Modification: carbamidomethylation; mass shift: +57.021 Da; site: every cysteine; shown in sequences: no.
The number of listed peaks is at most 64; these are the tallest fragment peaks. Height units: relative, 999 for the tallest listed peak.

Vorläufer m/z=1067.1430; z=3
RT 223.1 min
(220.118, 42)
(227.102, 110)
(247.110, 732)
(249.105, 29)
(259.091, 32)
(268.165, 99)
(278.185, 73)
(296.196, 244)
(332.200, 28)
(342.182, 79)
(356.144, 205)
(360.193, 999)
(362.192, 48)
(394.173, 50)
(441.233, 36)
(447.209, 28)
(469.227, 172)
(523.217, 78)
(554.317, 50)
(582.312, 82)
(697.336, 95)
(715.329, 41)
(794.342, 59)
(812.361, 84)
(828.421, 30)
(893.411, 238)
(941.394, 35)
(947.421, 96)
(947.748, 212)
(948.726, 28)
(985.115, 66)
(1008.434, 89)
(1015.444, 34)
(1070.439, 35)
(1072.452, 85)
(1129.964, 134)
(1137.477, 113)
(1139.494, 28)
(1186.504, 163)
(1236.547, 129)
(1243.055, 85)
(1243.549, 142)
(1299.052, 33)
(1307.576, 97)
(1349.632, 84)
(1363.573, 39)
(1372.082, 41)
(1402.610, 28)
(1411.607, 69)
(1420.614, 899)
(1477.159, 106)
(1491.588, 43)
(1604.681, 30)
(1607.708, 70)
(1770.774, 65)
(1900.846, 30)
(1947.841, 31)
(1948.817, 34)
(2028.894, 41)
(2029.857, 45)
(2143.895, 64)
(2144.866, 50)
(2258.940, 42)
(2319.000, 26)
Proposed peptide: M[Oxidation]VLPEELLDDEEYEEIVEDVRDECSK
ID confidence: near certain
Bonds covered: 18 of 25
Protein: Splicing factor U2AF 65 kDa subunit (U2AF2, P26368)
Species: Homo sapiens
Order not fixed by the main ion series: M1-V2, D10-E12, R21-D22, C24-K26
Labelled peaks: 360.193 -> b3, 1420.614 -> y23(2+), 247.110 -> b2, 296.196 -> b3-64, 893.411 -> y7, 356.144 -> internal PEE, 469.227 -> internal LPEE, 1186.504 -> y19(2+), 1243.549 -> y20(2+) iso1, 1129.964 -> y18(2+), 1236.547 -> y10, 1137.477 -> y9, 227.102 -> internal PE, 1477.159 -> y24(2+), 1307.576 -> y21(2+), 697.336 -> internal PEELLD, 1008.434 -> y8, 1243.055 -> y20(2+), 1072.452 -> y17(2+), 1349.632 -> y11, 582.312 -> internal PEELL, 342.182 -> b3-18, 523.217 -> y4, 1607.708 -> y13, 1411.607 -> b12-18, 1770.774 -> y14, 2143.895 -> y17, 794.342 -> y6, 394.173 -> y3, 2258.940 -> y18, 1372.082 -> y22(2+), 715.329 -> b6, 1363.573 -> y22-17(2+), 1299.052 -> y21-17(2+), 259.091 -> internal EE, 828.421 -> b7, 332.200 -> a3, 447.209 -> y7(2+)

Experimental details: In terms of species, the sample is from Homo sapiens. The sample: strain: K562; treatment: none (nuclear proteome); extract: nuclear extract, FASP digest; method: label-free, UPS2 spike-in. MS/MS fragmentation: HCD.